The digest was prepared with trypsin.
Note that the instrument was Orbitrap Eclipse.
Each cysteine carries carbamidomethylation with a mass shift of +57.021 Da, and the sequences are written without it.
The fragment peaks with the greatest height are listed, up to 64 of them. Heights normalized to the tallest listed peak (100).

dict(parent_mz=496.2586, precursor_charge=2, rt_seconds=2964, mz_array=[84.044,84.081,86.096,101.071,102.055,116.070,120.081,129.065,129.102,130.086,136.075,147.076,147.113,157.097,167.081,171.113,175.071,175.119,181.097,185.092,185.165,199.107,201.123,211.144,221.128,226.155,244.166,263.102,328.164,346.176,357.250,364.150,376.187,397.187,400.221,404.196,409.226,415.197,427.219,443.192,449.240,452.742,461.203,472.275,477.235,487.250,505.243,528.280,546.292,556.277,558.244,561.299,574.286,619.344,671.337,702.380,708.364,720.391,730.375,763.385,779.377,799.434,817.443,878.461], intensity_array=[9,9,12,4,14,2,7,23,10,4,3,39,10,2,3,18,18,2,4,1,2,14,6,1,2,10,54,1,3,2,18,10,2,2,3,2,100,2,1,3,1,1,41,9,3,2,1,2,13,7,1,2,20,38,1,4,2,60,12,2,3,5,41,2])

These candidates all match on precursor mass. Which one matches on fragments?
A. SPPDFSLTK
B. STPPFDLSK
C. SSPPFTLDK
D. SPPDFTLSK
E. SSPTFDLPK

E, peptide SSPTFDLPK.

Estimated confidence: high, 99%
Annotated peaks: 147.113 is y1, 244.166 is y2, 357.250 is y3, 472.275 is y4, 619.344 is y5, 720.391 is y6, 817.443 is y7, 409.226 is y7++, 452.742 is y8++, 175.071 is b2, 129.102 is y1-H2O, 130.086 is y1-NH3, 226.155 is y2-H2O, 702.380 is y6-H2O, 799.434 is y7-H2O, 400.221 is y7-H2O++, 147.076 is a2, 487.250 is parent-H2O++, 157.097 is int. SP-CO, 167.081 is int. SP-H2O, 171.113 is int. PT-CO, 181.097 is int. PT-H2O, 185.092 is int. SP, 199.107 is int. PT, 211.144 is int. LP, 263.102 is int. FD, 328.164 is int. PTF-H2O, 346.176 is int. PTF, 364.150 is int. TFD, 376.187 is int. FDL, 461.203 is int. PTFD, 477.235 is int. TFDL, 574.286 is int. PTFDL, 671.337 is int. PTFDLP, 84.081 is imm. K-NH3, 86.096 is imm. L/I, 120.081 is imm. F